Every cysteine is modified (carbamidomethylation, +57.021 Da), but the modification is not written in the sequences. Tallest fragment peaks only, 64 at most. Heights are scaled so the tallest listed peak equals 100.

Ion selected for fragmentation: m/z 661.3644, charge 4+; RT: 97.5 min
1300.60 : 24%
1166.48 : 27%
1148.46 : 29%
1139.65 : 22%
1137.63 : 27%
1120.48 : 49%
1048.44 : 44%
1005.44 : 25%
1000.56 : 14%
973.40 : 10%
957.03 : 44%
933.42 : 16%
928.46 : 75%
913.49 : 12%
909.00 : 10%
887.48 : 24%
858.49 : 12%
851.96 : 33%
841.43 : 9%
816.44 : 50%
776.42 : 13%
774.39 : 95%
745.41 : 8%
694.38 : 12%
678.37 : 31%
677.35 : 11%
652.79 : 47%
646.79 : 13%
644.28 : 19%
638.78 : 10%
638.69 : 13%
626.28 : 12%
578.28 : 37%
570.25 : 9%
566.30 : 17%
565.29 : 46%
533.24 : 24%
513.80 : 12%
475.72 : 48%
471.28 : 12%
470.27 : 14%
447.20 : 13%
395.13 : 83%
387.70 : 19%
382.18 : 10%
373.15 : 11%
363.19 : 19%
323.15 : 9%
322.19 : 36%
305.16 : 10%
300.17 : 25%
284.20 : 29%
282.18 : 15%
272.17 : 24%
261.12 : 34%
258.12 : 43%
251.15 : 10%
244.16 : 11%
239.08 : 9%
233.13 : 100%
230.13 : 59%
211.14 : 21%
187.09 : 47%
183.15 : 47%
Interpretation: GIIWPYPIAPFHLHLLPVSQSEK (confident, 99%)
Mods: none
Molecular formula: C129H192N30O30
Calculated monoisotopic mass: 2641.4421 Da
Intensity explained: 27%
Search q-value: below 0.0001
Order taken from the database: G1-I3, P5-Y6, P7-I8, P10-F11, H12-L13, S19-Q20, S21-K23
Identified fragments:
1300.60 : 24% [?]
1166.48 : 27% [?]
1148.46 : 29% [?]
1139.65 : 22% [?]
1137.63 : 27% [y(10)]
1120.48 : 49% [?]
1048.44 : 44% [?]
1005.44 : 25% [?]
1000.56 : 14% [y(9)]
973.40 : 10% [?]
957.03 : 44% [y(17)++]
933.42 : 16% [?]
928.46 : 75% [?]
913.49 : 12% [?]
909.00 : 10% [?]
887.48 : 24% [y(8)]
858.49 : 12% [?]
851.96 : 33% [y(15)++]
841.43 : 9% [?]
816.44 : 50% [y(14)++]
776.42 : 13% [?]
774.39 : 95% [y(7)]
745.41 : 8% [int(PFHLHL)]
694.38 : 12% [y(12)++]
678.37 : 31% [?]
677.35 : 11% [y(6)]
652.79 : 47% [?]
646.79 : 13% [?]
644.28 : 19% [?]
638.78 : 10% [?]
638.69 : 13% [?]
626.28 : 12% [?]
578.28 : 37% [y(5)]
570.25 : 9% [?]
566.30 : 17% [?]
565.29 : 46% [?]
533.24 : 24% [?]
513.80 : 12% [?]
475.72 : 48% [?]
471.28 : 12% [?]
470.27 : 14% [b(4)]
447.20 : 13% [int(WPY)]
395.13 : 83% [?]
387.70 : 19% [y(7)++]
382.18 : 10% [int(PFH)]
373.15 : 11% [?]
363.19 : 19% [y(3)]
323.15 : 9% [?]
322.19 : 36% [?]
305.16 : 10% [?]
300.17 : 25% [?]
284.20 : 29% [b(3)]
282.18 : 15% [int(PIA)]
272.17 : 24% [?]
261.12 : 34% [?]
258.12 : 43% [?]
251.15 : 10% [?]
244.16 : 11% [?]
239.08 : 9% [?]
233.13 : 100% [?]
230.13 : 59% [?]
211.14 : 21% [?]
187.09 : 47% [?]
183.15 : 47% [?]

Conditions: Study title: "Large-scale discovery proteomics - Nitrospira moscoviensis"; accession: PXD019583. The sample was taken from Nitrospira moscoviensis. Conditions of this sample: run type: fraction series; strain: M-1; genome: NZ_CP011801.1; material: cells; medium: NOB mineral salts medium with nitrite; setting: membrane bioreactor, steady state; extract: soluble protein fraction, high pH reversed-phase fractionated; fraction: high pH fraction 8. The protease here was trypsin. Which instrument? Q Exactive.